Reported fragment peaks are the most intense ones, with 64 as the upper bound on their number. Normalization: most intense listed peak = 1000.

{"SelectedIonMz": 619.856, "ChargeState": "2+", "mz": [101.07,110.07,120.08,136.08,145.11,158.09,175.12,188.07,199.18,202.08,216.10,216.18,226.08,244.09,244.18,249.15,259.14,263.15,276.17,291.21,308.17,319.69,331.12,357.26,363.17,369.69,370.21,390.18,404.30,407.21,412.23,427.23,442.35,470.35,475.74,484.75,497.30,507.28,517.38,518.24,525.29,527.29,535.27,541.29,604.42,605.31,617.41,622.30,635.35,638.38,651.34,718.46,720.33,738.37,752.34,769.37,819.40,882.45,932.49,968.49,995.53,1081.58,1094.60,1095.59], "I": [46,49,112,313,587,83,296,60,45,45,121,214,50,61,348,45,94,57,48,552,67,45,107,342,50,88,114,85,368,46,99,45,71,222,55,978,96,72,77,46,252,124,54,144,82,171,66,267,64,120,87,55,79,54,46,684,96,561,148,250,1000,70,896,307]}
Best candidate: [iTRAQ4plex]-VLIFSQMTR, 0.99
Share of listed intensity explained: 45%
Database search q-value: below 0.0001
Precursor neutral mass: 1237.697 Da
Assignments: 101.07 immonium Q, 120.08 immonium F, 145.11 intact tag, 158.09 y1-NH3, 175.12 y1, 216.18 a1, 244.18 b1, 259.14 y2-NH3, 276.17 y2, 357.26 b2, 363.17 int. FSQ, 390.18 y3-NH3, 407.21 y3, 442.35 a3, 470.35 b3, 518.24 y4-NH3, 535.27 y4, 617.41 b4, 622.30 y5, 752.34 y6-NH3, 769.37 y6, 882.45 y7, 995.53 y8

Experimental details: Organism(s): Mus musculus. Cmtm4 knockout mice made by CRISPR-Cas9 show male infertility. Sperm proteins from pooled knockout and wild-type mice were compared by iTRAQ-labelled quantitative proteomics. The sample: material: sperm; itraq mix: Cmtm4 knockout and wild type. enzyme=trypsin. The measurements were made on Q Exactive.